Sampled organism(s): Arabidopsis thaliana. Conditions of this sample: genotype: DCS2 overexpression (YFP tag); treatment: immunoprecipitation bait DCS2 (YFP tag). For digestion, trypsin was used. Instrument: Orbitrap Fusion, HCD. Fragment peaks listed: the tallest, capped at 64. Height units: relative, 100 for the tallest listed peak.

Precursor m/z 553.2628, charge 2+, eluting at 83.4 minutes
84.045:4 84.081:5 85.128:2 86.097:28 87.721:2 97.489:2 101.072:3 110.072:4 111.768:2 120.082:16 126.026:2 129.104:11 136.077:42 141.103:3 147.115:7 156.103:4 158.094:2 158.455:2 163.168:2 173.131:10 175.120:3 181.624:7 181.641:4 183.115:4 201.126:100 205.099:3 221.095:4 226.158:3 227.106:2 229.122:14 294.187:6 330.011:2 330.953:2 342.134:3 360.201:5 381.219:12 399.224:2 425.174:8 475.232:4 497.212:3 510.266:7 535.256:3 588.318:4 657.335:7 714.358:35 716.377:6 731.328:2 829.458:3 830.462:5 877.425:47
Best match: DIYGFESFK [very high]
Modifications: none
Molecular formula: C53H72N10O16
Monoisotopic mass: 1104.5128 Da
Precursor mass error: -1.6 ppm
Explained intensity: 75%
Cleavages seen: 7 of 8
Observed mass: 1104.511 Da
Residues whose order the peaks leave open: D1-I2
Assignments:
84.045 4 Imm-E-H2O
84.081 5 Imm-K-NH3
85.128 2 ?
86.097 28 Imm-L/I
87.721 2 ?
97.489 2 ?
101.072 3 ?
110.072 4 ?
111.768 2 ?
120.082 16 Imm-F
126.026 2 ?
129.104 11 y1-H2O+
136.077 42 Imm-Y
141.103 3 ?
147.115 7 y1+
156.103 4 ?
158.094 2 ?
158.455 2 ?
163.168 2 ?
173.131 10 ?
175.120 3 ?
181.624 7 ?
181.641 4 ?
183.115 4 ?
201.126 100 a2+
205.099 3 int(GF)
221.095 4 int(YG)
226.158 3 ?
227.106 2 ?
229.122 14 b2+
294.187 6 y2+
330.011 2 ?
330.953 2 ?
342.134 3 ?
360.201 5 ?
381.219 12 y3+
399.224 2 ?
425.174 8 ?
475.232 4 ?
497.212 3 int(YGFE)
510.266 7 y4+
535.256 3 ?
588.318 4 ?
657.335 7 y5+
714.358 35 y6+
716.377 6 ?
731.328 2 ?
829.458 3 ?
830.462 5 ?
877.425 47 y7+